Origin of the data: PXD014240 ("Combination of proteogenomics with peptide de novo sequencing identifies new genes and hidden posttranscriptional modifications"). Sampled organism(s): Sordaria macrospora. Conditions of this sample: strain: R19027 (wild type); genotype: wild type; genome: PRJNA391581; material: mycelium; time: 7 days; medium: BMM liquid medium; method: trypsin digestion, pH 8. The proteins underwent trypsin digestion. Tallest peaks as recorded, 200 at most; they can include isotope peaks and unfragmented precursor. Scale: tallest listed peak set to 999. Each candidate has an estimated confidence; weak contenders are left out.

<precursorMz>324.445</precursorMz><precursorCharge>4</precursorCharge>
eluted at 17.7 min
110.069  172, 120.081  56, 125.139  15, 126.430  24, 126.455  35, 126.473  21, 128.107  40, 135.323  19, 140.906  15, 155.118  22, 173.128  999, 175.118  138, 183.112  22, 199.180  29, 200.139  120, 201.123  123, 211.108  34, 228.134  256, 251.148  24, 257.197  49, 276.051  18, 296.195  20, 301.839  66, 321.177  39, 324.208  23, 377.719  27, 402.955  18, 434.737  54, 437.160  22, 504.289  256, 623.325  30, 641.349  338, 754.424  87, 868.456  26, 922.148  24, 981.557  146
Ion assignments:
  175.12 y1
  504.29 y4
  641.35 y5
  321.18 y5^2
  754.42 y6
  377.72 y6^2
  434.74 y7^2
  981.56 y8
  201.12 b2
  183.11 b2-H2O
  296.20 b3-H2O
  173.13 a2
  200.14 IN-CO internal
  228.13 IN internal
  251.15 IH internal
  110.07 imm. H
Leading candidate: ISIINIHSNKR
Match probability: 99%
Close rivals: none
Elemental formula: C56H99N19O16
Monoisotopic mass: 1293.7517 Da
Bond coverage: 7 of 10
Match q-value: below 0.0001
Organism: Sordaria macrospora